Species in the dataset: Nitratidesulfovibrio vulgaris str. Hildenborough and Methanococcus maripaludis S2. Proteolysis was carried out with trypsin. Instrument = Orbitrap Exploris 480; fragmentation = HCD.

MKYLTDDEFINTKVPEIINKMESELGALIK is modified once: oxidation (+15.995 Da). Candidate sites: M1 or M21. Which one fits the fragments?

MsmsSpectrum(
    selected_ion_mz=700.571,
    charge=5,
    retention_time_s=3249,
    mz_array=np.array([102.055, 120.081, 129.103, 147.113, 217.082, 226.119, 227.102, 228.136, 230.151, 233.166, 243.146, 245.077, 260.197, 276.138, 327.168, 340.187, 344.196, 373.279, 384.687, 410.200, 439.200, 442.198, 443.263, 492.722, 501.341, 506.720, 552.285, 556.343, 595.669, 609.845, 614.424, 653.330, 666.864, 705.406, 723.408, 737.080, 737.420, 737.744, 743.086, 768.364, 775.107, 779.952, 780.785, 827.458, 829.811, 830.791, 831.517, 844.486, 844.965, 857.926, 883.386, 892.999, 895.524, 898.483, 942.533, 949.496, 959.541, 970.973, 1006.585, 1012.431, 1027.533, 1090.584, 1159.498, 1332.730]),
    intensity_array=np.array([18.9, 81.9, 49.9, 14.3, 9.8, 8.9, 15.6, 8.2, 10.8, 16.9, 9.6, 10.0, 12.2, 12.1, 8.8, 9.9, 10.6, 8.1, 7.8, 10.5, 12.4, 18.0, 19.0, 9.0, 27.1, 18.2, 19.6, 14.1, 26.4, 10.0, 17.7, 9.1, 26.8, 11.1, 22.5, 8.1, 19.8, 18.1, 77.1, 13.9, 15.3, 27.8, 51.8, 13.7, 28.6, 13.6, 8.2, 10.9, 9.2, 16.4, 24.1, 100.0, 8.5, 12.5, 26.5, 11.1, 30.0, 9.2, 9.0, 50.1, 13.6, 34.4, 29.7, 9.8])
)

The modification is assigned to M1: M(ox)KYLTDDEFINTKVPEIINKMESELGALIK. Compatible with y20 3+ at 743.086, y21 3+ at 780.785 and y16 2+ at 892.999: M1. Not compatible: M21.

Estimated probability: 0.99
Fragment annotation:
ion	m/z
Imm-E	102.055
Imm-F	120.081
y1-H2O	129.103
y1	147.113
int. TD	217.082
int. PE	227.102
int. IN	228.136
int. TK	230.151
int. NK	243.146
int. DE	245.077
y2	260.197
b2	276.138
b5 2+	327.168
int. PEI	340.187
int. NTK	344.196
y3	373.279
b6 2+	384.687
b3	439.200
b7 2+	442.198
int. NTKV	443.263
y5	501.341
b8 2+	506.720
b4	552.285
y16 3+	595.669
y11 2+	609.845
y6	614.424
b5	653.330
y12 2+	666.864
y13 2+	723.408
y20 3+	743.086
b6	768.364
y14 2+	779.952
y21 3+	780.785
y22 3+	829.811
b14 2+	857.926
b7	883.386
y16 2+	892.999
y17 2+	942.533
y25 3+	949.496
y9	959.541
b16 2+	970.973
y18 2+	1006.585
b8	1012.431
y10	1090.584
b9	1159.498
y12	1332.730